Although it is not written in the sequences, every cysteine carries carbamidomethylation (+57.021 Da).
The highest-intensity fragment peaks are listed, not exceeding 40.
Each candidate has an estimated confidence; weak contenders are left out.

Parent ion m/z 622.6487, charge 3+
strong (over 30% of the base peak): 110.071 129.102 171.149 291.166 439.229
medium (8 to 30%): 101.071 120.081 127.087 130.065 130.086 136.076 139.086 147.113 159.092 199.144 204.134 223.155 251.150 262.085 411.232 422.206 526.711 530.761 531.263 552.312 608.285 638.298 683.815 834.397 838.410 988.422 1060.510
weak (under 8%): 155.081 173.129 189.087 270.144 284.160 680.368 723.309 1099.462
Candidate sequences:
#1 VVSTLHIQHQDWMSGK (0.99)
Precursor error: -0.6 ppm; Explained intensity: 74%; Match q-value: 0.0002; Observed mass: 1864.924 Da; Residues the ladder does not order: S3-L5, H6-Q8, H9-Q10
Fragment ions: 101.071 is Q immonium, 110.071 is H immonium, 129.102 is y1-18, 130.086 is y1-17, 147.113 is y1, 159.092 is W immonium, 171.149 is a2, 189.087 is internal ST, 199.144 is b2, 204.134 is y2, 223.155 is internal LH-28, 251.150 is internal LH, 291.166 is y3, 422.206 is y4, 439.229 is internal STLH, 608.285 is y5, 683.815 is y11^2+, 723.309 is y6, 834.397 is y14^2+, 988.422 is y8, 1099.462 is y9-17

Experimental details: The material is from Rattus norvegicus. Conditions of this sample: method: nanoLC-MS/MS, data-dependent acquisition, label-free. Proteolysis was carried out with trypsin.